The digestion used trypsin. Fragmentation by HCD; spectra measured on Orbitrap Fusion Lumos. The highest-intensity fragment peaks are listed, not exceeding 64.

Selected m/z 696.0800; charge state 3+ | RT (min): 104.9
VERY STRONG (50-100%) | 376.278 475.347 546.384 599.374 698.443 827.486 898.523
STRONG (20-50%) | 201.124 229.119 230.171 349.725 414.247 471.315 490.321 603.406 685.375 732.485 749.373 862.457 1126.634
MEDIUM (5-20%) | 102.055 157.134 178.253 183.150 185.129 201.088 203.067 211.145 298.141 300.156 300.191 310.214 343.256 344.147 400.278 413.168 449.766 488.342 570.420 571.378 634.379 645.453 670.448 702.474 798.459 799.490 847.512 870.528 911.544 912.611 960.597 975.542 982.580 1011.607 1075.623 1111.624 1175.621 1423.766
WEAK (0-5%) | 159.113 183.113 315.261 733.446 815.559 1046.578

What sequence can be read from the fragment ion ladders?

The precursor at m/z 696.0800, charge 3+, has a neutral mass of 2085.218 Da.

y ladder, read from the C-terminal end, beginning with water plus a proton (19.018):
y1 376.278: +357.260 = K(+229.16)
y2 475.347: +99.069 = V
y3 546.384: +71.037 = A
y4 645.453: +99.069 = V
y5 732.485: +87.032 = S
y6 847.512: +115.027 = D
y7 960.597: +113.085 = L/I
y8 1075.623: +115.026 = D
Gap between the last y ion and the whole peptide (MH+): 1010.60 = an open gap

In the b series, reading runs from the N-terminus and begins at a proton (1.007):
b1 343.256: +342.249 = L/I with the terminal +229.16
b2 400.278: +57.022 = G
b3 471.315: +71.037 = A
b4 599.374: +128.059 = Q
b5 698.443: +99.069 = V
b6 827.486: +129.043 = E
b7 898.523: +71.037 = A
b8 1011.607: +113.084 = L/I
b9 1126.634: +115.027 = D

The spectrum matches [+229.1629]-LGAQVEAIDLDSVAVK[+229.1629], whose calculated mass is 2085.209 Da. Telling L from I takes more than these masses.

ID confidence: very strong, 99%
Fragment ions: 376.28: y1 +K[+229.1629] | 475.35: y2 +V | 546.38: y3 +A | 645.45: y4 +V | 732.49: y5 +S | 847.51: y6 +D | 960.60: y7 +L | 1075.62: y8 +D | 343.26: b1 +[+229.1629]-L | 400.28: b2 +G | 471.32: b3 +A | 599.37: b4 +Q | 698.44: b5 +V | 827.49: b6 +E | 898.52: b7 +A | 1011.61: b8 +I | 1126.63: b9 +D | 1423.77: b12-H2O | 315.26: a1 | 571.38: a4 | 670.45: a5 | 799.49: a6 | 870.53: a7 | 157.13: internal-AI-CO | 185.13: internal-AI | 201.09: internal-EA | 201.12: internal-VE-CO | 203.07: internal-DS | 229.12: internal-VE | 300.16: internal-VEA | 344.15: internal-DLD | 102.06: imm E | 230.17: cleaved tag